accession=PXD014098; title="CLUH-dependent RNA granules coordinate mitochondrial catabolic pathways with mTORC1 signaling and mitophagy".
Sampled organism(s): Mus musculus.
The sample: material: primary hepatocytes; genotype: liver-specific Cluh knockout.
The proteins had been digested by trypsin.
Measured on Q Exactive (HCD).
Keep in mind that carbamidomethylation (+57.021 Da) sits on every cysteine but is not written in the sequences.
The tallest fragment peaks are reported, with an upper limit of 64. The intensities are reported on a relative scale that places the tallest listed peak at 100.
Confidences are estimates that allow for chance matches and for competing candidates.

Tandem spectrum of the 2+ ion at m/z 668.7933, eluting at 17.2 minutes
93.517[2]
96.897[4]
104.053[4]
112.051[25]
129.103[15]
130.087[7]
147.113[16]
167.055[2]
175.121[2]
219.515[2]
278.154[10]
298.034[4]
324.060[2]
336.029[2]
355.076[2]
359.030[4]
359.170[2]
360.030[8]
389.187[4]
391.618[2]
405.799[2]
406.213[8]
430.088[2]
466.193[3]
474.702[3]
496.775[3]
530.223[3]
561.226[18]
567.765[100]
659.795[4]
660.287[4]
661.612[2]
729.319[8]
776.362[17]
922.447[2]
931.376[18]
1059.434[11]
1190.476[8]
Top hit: SDSRDPASDQMK
Confidence: secure, 99%
Precursor error: -0.3 ppm
Matched intensity: 77%
Cleavages seen: 6 of 11
From protein: Catalase (Cat, P24270)
Fragment annotation: 147.113 [y1], 278.154 [y2], 406.213 [y3], 776.362 [y7], 567.765 [y10^2], 561.226 [b5], 729.319 [b7], 931.376 [b9], 466.193 [b9^2], 1059.434 [b10], 530.223 [b10^2], 1190.476 [b11], 129.103 [y1-18], 130.087 [y1-17], 389.187 [y3-17], 659.795 [precursor-18^2], 660.287 [precursor-17^2], 359.170 [internal-DSR], 104.053 [immonium M]